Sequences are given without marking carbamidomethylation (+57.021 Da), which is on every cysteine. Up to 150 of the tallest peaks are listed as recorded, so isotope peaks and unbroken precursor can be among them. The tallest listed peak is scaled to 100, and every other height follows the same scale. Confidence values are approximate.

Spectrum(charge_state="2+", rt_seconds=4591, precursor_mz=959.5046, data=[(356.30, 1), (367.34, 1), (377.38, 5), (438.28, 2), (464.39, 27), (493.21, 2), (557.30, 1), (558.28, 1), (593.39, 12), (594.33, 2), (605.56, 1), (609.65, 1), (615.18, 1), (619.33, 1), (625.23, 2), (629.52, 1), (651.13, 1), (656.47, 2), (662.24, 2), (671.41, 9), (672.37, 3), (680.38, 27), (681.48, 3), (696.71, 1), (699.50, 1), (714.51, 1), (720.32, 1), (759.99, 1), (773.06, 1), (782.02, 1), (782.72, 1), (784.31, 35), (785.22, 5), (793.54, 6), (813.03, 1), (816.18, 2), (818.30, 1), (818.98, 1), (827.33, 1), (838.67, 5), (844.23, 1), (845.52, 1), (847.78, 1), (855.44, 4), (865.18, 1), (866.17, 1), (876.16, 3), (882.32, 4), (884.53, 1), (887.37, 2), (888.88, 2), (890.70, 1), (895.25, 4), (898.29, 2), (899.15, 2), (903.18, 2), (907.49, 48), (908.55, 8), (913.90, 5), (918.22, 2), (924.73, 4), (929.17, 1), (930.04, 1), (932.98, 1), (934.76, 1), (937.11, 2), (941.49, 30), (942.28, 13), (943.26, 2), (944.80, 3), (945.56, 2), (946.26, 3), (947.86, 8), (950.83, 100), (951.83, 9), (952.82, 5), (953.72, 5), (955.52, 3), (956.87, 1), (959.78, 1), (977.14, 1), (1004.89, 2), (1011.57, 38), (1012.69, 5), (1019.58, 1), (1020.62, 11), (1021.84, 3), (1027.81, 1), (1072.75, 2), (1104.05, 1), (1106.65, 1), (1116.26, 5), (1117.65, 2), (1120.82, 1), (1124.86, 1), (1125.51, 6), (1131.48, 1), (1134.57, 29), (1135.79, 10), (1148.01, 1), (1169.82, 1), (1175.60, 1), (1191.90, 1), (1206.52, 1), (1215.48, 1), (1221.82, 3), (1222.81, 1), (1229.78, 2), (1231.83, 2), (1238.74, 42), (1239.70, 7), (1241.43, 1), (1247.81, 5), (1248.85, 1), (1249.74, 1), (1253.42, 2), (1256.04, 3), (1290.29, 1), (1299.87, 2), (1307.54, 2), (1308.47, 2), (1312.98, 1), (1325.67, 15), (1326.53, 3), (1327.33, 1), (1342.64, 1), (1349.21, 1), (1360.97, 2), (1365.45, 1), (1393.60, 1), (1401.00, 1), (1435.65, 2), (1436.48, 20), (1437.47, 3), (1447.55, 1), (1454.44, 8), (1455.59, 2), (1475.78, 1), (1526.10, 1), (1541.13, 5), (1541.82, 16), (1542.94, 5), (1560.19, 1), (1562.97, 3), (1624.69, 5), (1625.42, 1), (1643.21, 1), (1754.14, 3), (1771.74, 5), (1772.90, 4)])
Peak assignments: y3+ 377.38 | y4+ 464.39 | y5+ 593.39 | y5+ iso1 594.33 | y6-H2O+ 662.24 | b6+ 671.41 | b6+ iso1 672.37 | y6+ 680.38 | y6+ iso1 681.48 | b7+ 784.31 | b7+ iso1 785.22 | y7+ 793.54 | y15++ 838.67 | y16++ 895.25 | y8+ 907.49 | y8+ iso1 908.55 | precursor-H2O++ 950.83 | b9+ 1011.57 | b9+ iso1 1012.69 | y9+ 1020.62 | y10-NH3+ 1117.65 | b10+ 1125.51 | y10+ 1134.57 | b11-NH3+ 1221.82 | b11-NH3+ iso1 1222.81 | b11+ 1238.74 | b11+ iso1 1239.70 | y11+ 1247.81 | y11+ iso1 1248.85 | b12+ 1325.67 | b12+ iso1 1326.53 | b14+ 1541.82 | b14+ iso1 1542.94 | y14+ 1562.97
Leading candidate: [Acetyl]-SLLSDLINLNLSESTEK [0.99]
Mods: acetylation on the N-terminus | Molecular formula: C82H140N20O32 | Monoisotopic mass: 1916.9943 Da | Precursor mass error: +0.2 ppm | Matched intensity: 63% | Backbone bonds with an ion: 12 of 16 | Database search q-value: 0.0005 | Precursor neutral mass: 1916.995 Da

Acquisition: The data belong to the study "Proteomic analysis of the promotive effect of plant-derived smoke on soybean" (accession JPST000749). Sample conditions: organism: Glycine max (soybean). Digestion enzyme: trypsin. The experiment used LTQ Orbitrap as its mass spectrometer. Fragment masses are of low resolution, good to about 0.5 m/z.